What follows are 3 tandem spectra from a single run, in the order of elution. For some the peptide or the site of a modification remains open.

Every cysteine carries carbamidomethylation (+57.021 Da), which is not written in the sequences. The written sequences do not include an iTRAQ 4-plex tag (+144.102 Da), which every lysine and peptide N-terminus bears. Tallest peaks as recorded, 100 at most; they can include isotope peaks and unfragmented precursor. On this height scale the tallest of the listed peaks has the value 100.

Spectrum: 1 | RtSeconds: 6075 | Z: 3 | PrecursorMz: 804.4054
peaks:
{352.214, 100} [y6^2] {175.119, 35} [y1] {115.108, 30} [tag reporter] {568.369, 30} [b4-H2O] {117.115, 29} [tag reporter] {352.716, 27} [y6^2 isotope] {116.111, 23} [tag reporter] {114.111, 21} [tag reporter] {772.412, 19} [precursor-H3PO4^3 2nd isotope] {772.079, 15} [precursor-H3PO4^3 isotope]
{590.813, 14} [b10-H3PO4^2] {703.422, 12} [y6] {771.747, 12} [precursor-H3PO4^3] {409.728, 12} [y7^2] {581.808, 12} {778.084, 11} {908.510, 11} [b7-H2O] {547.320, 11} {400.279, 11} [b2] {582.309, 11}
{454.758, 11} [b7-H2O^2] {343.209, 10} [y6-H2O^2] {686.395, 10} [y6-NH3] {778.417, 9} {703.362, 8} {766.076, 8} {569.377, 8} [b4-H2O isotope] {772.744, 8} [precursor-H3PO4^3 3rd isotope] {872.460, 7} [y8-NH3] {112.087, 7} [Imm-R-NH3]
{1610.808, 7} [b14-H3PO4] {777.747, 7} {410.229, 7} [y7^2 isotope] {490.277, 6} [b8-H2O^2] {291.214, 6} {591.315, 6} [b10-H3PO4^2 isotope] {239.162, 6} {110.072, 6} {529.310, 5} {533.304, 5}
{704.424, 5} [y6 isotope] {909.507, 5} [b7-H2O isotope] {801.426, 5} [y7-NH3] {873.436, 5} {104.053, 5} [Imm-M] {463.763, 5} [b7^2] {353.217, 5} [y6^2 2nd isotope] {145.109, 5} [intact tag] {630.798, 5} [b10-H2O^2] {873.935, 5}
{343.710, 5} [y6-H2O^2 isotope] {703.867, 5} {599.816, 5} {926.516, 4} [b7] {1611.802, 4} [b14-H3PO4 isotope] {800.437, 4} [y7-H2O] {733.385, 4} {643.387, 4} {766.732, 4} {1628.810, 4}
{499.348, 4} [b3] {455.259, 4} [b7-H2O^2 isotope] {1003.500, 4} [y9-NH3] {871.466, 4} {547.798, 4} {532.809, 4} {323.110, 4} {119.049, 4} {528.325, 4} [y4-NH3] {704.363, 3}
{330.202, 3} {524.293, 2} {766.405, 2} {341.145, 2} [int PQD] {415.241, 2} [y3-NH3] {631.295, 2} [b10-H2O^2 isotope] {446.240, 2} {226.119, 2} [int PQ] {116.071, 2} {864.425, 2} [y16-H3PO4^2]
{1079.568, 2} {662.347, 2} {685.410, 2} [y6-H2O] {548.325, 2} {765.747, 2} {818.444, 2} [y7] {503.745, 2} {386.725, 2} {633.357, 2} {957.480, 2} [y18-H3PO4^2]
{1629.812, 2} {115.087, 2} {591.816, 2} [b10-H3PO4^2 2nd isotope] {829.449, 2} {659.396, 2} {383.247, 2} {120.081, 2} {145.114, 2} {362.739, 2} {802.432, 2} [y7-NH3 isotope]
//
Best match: VRVSPQDANS(ph)LMAN(deam)GTLTRR 0.90
Elemental formula: C93[13C]3H168N32[15N]O35PS; Calculated monoisotopic mass: 2410.1910 Da; Mass error: +1.4 ppm

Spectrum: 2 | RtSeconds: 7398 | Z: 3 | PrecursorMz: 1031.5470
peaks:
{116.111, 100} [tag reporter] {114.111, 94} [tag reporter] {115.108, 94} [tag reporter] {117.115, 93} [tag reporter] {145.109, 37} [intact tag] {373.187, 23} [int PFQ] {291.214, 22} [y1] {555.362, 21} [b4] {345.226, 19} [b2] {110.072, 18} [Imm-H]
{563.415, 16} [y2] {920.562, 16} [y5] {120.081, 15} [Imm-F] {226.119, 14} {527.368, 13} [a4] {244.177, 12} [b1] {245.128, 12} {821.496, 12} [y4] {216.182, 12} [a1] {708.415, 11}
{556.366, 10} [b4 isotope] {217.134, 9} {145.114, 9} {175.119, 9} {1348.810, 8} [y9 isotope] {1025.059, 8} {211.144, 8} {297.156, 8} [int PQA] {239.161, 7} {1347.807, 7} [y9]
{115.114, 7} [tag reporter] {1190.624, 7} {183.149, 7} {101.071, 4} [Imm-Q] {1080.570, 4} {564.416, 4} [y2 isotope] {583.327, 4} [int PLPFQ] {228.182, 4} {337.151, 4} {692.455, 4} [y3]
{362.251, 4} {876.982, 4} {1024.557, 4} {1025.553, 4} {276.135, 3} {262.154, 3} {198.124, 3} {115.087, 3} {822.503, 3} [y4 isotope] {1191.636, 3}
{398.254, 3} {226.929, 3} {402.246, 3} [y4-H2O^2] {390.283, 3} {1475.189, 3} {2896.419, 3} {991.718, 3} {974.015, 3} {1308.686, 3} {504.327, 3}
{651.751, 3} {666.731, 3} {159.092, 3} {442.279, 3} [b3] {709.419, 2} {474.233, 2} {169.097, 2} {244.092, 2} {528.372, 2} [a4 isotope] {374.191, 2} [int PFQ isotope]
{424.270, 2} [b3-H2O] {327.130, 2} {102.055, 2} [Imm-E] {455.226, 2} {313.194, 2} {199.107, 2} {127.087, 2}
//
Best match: VTPLPFQPQAS(ph)SHETLNVVEEKK at M+2 0.45 / VTPLPFQPQASS(ph)HETLNVVEEKK at M+2 0.40
Same sequence; the site is what is uncertain.

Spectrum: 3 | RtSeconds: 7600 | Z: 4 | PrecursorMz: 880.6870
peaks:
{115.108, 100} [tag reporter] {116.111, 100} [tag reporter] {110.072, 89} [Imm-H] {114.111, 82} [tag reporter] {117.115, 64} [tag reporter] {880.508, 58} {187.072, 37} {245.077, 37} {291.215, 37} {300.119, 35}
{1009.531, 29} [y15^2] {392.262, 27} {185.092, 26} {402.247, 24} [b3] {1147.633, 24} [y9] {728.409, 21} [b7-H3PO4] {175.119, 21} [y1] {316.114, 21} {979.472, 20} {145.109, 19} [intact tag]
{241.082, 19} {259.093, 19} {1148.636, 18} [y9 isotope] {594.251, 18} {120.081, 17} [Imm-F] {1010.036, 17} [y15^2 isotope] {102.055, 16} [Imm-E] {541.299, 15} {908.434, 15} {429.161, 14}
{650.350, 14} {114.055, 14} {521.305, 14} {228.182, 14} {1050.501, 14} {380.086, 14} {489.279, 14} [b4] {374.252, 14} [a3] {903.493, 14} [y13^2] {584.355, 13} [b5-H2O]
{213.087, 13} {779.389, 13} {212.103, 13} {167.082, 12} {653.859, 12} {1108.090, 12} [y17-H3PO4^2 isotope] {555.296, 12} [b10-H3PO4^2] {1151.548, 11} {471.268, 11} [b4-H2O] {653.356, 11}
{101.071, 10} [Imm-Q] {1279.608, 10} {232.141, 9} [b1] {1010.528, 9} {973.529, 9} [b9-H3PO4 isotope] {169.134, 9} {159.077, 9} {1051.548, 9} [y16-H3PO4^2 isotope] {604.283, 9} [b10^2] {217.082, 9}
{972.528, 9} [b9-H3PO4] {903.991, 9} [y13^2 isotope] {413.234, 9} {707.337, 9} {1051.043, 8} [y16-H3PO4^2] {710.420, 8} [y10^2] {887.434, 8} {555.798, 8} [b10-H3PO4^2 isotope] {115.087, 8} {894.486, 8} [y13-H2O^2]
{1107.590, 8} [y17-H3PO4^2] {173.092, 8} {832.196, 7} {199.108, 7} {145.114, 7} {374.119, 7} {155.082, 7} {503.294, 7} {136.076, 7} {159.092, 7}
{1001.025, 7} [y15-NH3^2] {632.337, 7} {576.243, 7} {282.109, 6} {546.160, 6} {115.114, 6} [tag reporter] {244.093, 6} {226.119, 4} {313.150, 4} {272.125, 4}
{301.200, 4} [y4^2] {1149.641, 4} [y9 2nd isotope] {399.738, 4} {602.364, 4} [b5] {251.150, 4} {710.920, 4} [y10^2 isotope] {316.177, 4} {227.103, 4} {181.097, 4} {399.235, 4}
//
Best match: SGISLGS(ph)PFHLT(ph)PDQEEKPFTSNKGPR at M+1 0.99
Elemental formula: C141[13C]9H238N39[15N]3O51P2; Calculated monoisotopic mass: 3517.7009 Da; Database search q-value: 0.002

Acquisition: In terms of species, the sample is from Mus musculus. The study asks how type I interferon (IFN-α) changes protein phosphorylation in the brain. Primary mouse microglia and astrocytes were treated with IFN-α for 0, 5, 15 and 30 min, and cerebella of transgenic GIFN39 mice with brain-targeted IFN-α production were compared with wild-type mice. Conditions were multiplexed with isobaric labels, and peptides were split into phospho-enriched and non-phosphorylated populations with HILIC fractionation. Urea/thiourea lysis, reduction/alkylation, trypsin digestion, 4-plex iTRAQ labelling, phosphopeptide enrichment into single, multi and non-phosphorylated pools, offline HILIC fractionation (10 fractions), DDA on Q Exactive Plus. Conditions of this sample: material: primary astrocytes; extract: singly phosphorylated peptides; fraction: 2. Proteolysis was carried out with trypsin.